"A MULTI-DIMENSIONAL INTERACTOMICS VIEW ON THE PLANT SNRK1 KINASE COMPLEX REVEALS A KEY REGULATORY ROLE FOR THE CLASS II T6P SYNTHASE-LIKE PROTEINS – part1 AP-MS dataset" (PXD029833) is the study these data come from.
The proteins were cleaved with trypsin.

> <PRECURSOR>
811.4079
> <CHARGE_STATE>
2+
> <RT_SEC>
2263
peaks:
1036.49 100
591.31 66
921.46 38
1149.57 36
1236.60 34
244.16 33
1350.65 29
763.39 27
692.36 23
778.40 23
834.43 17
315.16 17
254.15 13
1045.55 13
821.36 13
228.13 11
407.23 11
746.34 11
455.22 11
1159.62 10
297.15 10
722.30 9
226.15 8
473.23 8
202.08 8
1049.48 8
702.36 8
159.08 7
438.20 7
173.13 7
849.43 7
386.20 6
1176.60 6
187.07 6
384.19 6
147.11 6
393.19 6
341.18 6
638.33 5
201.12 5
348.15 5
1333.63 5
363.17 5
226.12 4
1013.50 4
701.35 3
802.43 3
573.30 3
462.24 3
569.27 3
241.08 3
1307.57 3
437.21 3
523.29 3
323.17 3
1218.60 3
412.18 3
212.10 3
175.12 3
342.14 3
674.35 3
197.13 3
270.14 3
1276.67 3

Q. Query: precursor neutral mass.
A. 1620.801 Da; that is (m/z − 1.00728) times 2.

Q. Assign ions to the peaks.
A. y1 = 147.11 | y2 = 244.16 | y3 = 407.23 | y5 = 591.31 | y6 = 692.36 | y7 = 763.39 | y8 = 834.43 | y9 = 921.46 | y10 = 1036.49 | y11 = 1149.57 | y12 = 1236.60 | y13 = 1350.65 | b2 = 159.08 | b4 = 386.20 | b5 = 473.23 | b7 = 701.35 | y2-H2O = 226.15 | y5-H2O = 573.30 | y6-H2O = 674.35 | y12-H2O = 1218.60 | y13-NH3 = 1333.63 | b3-H2O = 254.15 | b5-H2O = 455.22 | b11-H2O = 1013.50 | internal SI-CO = 173.13 | internal SI = 201.12 | internal NS = 202.08 | internal IN = 228.13 | internal ATP = 270.14 | internal SIN-H2O = 297.15 | internal SIN = 315.16 | internal AATP = 341.18 | internal PSY = 348.15

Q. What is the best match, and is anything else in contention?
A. ASINSIDSAATPSYPK (99%)

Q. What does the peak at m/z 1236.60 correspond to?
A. Identity of m/z 1236.60: y12 - the last 12 residues (SIDSAATPSYPK), charge 1+.

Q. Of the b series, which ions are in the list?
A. b2, b4, b5 and b7.

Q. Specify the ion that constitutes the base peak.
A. Identity of m/z 1036.49: y10 - the last 10 residues (DSAATPSYPK), charge 1+.

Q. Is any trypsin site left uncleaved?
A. The peptide contains none.